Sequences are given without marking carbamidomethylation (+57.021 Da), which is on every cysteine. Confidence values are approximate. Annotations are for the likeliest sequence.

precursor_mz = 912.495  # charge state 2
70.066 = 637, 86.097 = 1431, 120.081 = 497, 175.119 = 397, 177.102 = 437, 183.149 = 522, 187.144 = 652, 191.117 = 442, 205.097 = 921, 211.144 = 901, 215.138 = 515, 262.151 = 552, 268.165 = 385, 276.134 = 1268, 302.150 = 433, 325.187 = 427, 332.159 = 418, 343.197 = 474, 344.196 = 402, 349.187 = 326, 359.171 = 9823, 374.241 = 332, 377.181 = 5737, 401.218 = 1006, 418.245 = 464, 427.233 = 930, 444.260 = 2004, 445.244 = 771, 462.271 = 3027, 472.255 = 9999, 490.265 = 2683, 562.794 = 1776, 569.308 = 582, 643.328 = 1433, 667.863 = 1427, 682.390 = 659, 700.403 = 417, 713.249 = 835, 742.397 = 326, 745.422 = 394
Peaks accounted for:
m/z 472.255: b5-H2O
m/z 359.171: b4-H2O
m/z 377.181: b4
m/z 462.271: a5
m/z 490.265: b5
m/z 562.794: y10++
m/z 643.328: y5
m/z 86.097: immonium L/I
m/z 667.863: y12++
m/z 276.134: b3
m/z 205.097: b2
m/z 211.144: internal-IP
m/z 682.390: b7-H2O
m/z 187.144: internal-TI-CO
m/z 70.066: immonium P
m/z 569.308: b6-H2O
m/z 262.151: y2
m/z 183.149: internal-IP-CO
m/z 215.138: internal-TI
m/z 120.081: immonium F
m/z 177.102: a2
m/z 700.403: b7
m/z 344.196: internal-VPF
m/z 175.119: y1
m/z 268.165: internal-LPG
m/z 349.187: a4
m/z 742.397: y6
Shortlist:
  GFATIPLPGIDVPFHSR: secure
Formula: C86H130N22O22
Intensity explained: 84%
Bond coverage: 9 of 16
From protein: Fatty acid synthase subunit beta, fungi type (CNAG_02099, J9VVH4)
Location: 1992-2008
Species: Cryptococcus neoformans
Order not fixed by the main ion series: G1-F2, P6-L7, P8-D11, P13-H15

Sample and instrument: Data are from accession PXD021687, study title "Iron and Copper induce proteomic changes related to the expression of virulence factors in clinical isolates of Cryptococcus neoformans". organism=Cryptococcus neoformans VNI. The study asks how combined iron and copper exposure changes the cytoplasmic proteome of two clinical isolates of Cryptococcus neoformans var. grubii VNI with high and low pathogenicity. Each isolate was grown in minimal medium with or without 50 µM iron plus 500 µM copper, in four biological replicates, and the conditions were compared by label-free quantitative proteomics. Conditions of this sample: strain: clinical isolate 2807 (VNI); material: cytoplasmic protein extract of yeast cells; medium: minimal medium. Peptides were produced with trypsin as the protease. Data were collected on Q Exactive HF.